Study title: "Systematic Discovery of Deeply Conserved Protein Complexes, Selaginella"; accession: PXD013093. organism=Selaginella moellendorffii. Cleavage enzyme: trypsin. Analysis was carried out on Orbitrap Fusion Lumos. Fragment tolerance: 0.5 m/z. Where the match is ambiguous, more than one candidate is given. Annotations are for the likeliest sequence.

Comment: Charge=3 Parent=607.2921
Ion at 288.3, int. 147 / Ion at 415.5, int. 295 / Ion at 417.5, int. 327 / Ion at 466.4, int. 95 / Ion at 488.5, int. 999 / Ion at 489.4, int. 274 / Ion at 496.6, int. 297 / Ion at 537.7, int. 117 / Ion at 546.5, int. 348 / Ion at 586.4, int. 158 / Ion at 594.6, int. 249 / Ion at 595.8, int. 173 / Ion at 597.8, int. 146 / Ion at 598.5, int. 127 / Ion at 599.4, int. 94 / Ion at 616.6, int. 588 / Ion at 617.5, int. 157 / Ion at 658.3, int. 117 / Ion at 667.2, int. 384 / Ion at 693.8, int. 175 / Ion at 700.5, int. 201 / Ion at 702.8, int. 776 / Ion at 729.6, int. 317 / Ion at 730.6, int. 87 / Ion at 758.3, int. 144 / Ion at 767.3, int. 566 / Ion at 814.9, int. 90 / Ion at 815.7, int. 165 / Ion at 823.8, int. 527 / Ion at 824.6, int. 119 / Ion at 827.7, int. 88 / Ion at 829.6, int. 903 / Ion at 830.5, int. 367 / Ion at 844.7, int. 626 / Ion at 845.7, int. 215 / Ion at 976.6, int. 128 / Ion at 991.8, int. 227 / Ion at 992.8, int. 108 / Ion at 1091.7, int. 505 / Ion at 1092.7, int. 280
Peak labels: {"y2+": 288.3, "b7++": 415.5, "y3+": 417.5, "y4+": 488.5, "y4+ isotope": 489.4, "y8++": 496.6, "b9++": 546.5, "b5+": 586.4, "y5-H2O+": 598.5, "y5+": 616.6, "y5+ isotope": 617.5, "b11++": 667.2, "b6+": 700.5, "b12++": 702.8, "y6+": 729.6, "y6+ isotope": 730.6, "b13-H2O++": 758.3, "b13++": 767.3, "b14++": 823.8, "b7+": 829.6, "b7+ isotope": 830.5, "y7+": 844.7, "y7+ isotope": 845.7, "b8+": 976.6, "y8+": 991.8, "y8+ isotope": 992.8, "b9+": 1091.7, "b9+ isotope": 1092.7}
Assignment: HVSDFNEFDLQAELR (confidence 0.99)
Chemical formula: C80H118N22O27
Monoisotopic mass: 1818.8537 Da
Intensity explained: 86%
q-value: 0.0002
Source protein: etheroleic acid synthase (CYP74K3, D8S631)
Protein's organism: Selaginella moellendorffii